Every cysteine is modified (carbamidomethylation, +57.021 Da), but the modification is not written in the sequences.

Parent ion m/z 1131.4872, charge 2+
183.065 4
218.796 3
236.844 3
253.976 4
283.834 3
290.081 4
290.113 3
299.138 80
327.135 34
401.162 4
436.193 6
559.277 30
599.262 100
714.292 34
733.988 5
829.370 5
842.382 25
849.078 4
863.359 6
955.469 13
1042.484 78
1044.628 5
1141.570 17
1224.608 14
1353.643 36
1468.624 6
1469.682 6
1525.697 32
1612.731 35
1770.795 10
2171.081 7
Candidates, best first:
1. YYTSASGDEM(+15.99)VSLKDYCTR: strong
Modifications: oxidation on M10; Calculated mass: 2260.9616 Da; Error: -0.8 ppm; Intensity explained: 71%; From protein: Heat shock protein HSP 90-alpha (HSP90AA1, P07900); Residues: 465-483; Species: Homo sapiens
Peak labels:
436.193  y3+
599.262  y4+
714.292  y5+
842.382  y6+
955.469  y7+
1141.570  y9+
327.135  b2+
1224.608  y10-CH4SO+
1353.643  y11-CH4SO+
1525.697  y13-CH4SO+
1612.731  y14-CH4SO+
1770.795  y16-CH4SO+
299.138  a2+

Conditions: Organism(s): Homo sapiens. The sample: strain: SupT1; material: Flag immunoprecipitate from cell lysate. Peptides were generated by digestion with trypsin. Instrument of acquisition: Q Exactive. The software merged each recognised isotope cluster into one peak at charge 1.